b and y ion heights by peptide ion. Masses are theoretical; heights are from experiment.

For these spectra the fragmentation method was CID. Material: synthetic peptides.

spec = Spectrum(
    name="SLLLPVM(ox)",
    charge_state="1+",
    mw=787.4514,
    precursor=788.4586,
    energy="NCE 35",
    mz_array=[362.174,623.413,475.258,588.343,265.122,427.292,524.344],
    intensity_array=[100,15,10,6,2,2,2],
    ann=["y3","b6","y4","y5","y2","b4","b5"]
)

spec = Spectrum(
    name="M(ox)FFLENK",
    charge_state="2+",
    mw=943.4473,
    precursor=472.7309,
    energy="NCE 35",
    mz_array=[261.156,684.306,442.180,650.351,390.198,555.264,295.111,503.282,797.419,147.113,325.679,798.349],
    intensity_array=[100,58,41,33,31,26,22,19,7,4,3,3],
    ann=["y2","b5","b3","y5","y3","b4","b2","y4","y6","y1","y5^2+","b6"]
)

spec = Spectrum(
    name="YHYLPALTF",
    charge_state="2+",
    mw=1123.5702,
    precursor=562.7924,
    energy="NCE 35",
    mz_array=[480.253,858.451,959.499,267.134,548.308,577.277,166.086,745.367,380.218,464.193,301.130,429.729,481.261,661.392],
    intensity_array=[100,44,31,25,19,12,7,6,4,3,2,2,2,2],
    ann=["b8^2+","b7","b8","y2","y5","b4","y1","b6","y3","b3","b2","b7^2+","y8^2+","y6"]
)

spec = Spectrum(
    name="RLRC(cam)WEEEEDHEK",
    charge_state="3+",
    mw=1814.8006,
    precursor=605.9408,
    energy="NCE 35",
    mz_array=[702.304,770.833,835.355,413.214,644.791,580.269,772.404,451.227,515.748,276.155,528.241,586.324,657.284,786.326,915.369,695.764,830.357],
    intensity_array=[100,42,32,14,12,7,7,6,6,3,3,3,2,2,2,1,1],
    ann=["b10^2+","b11^2+","b12^2+","y3","b9^2+","b8^2+","b5","b6^2+","b7^2+","y2","y4","b4","y5","y6","y7","y10^2+","y12^2+"]
)

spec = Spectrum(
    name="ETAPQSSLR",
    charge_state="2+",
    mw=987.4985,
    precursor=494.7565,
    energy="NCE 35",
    mz_array=[344.193,462.267,687.378,379.711,375.235,288.203,175.119,758.416,590.326,302.135,231.098,430.235],
    intensity_array=[100,24,18,12,9,6,5,5,3,2,1,1],
    ann=["y6^2+","y4","y6","y7^2+","y3","y2","y1","y7","y5","b3","b2","y8^2+"]
)

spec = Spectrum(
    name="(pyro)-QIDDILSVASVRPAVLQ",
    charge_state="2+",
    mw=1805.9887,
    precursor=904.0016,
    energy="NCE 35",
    mz_array=[683.420,1280.684,527.319,940.557,869.520,938.483,782.488,791.944,1124.583,681.345,768.377,867.446,568.261,848.486,1126.658,1547.843,774.425,830.967,1025.515,640.846,359.229,563.833,734.430,1039.626,260.160,340.150,455.177,620.375,1660.927],
    intensity_array=[100,38,34,26,24,24,13,13,11,10,9,9,6,6,6,6,4,4,4,3,2,2,2,2,1,1,1,1,1],
    ann=["y6","b12","y5","y9","y8","b9","y7","y15^2+","b11","b6","b7","b8","b5","y16^2+","y11","b15","b15^2+","b16^2+","b10","b12^2+","y3","y11^2+","y14^2+","y10","y2","b3","b4","y12^2+","b16"]
)

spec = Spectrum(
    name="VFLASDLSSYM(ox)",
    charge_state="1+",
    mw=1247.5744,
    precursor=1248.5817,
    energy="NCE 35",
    mz_array=[1083.536,746.408,1002.445,889.361,833.440,920.472,818.324,616.265,731.292,633.324,503.181,1149.513,416.149,431.265],
    intensity_array=[100,41,40,29,27,21,20,14,10,9,6,4,2,2],
    ann=["b10","b7","y9","y8","b8","b9","y7","y5","y6","b6","y4","y10","y3","b4"]
)